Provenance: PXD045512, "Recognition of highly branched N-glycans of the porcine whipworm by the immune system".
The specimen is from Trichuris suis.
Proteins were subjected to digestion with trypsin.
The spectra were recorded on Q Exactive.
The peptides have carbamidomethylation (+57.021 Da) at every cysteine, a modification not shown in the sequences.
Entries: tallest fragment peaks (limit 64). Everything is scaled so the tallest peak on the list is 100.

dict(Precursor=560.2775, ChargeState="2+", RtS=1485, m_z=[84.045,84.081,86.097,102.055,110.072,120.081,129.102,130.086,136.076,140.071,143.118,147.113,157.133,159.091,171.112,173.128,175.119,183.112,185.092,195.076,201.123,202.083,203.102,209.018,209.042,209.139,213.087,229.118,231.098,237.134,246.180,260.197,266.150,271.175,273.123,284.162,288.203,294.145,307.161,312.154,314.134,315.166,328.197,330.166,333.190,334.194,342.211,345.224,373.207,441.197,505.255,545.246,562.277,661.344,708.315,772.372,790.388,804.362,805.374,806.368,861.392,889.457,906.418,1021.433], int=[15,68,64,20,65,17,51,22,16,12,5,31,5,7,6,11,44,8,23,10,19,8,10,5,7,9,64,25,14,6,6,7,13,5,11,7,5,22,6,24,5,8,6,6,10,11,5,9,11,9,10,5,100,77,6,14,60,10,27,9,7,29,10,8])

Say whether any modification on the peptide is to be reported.
No.

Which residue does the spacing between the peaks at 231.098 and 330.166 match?
The gap is 99.068, which matches valine (V), residue mass 99.068.

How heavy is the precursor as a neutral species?
(m/z − 1.00728) × 2 = 1118.540 Da.

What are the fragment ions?
175.119 → y1
288.203 → y2
345.224 → y3
505.255 → y4
562.277 → y5
661.344 → y6
790.388 → y7
889.457 → y8
231.098 → b2
330.166 → b3
271.175 → y2-17
328.197 → y3-17
545.246 → y5-17
772.372 → y7-18
213.087 → b2-18
312.154 → b3-18
441.197 → b4-18
102.055 → a1
203.102 → a2
143.118 → int. GI-28
171.112 → int. GI
173.128 → int. TV-28
183.112 → int. TV-18
201.123 → int. TV
229.118 → int. VE
84.045 → Imm-E-18
86.097 → Imm-L/I

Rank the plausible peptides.
ETVEVGCGIR
Conf.: 99%
Runners-up: none

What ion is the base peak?
Ion y5 is the peak at m/z 562.277: the last 5 residues (GCGIR), charge 1+.

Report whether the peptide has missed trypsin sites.
No missed cleavages.

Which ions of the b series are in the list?
b2 and b3.

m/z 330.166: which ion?
m/z 330.166 is labelled b3, which refers to the first 3 residues (ETV), charge 1+.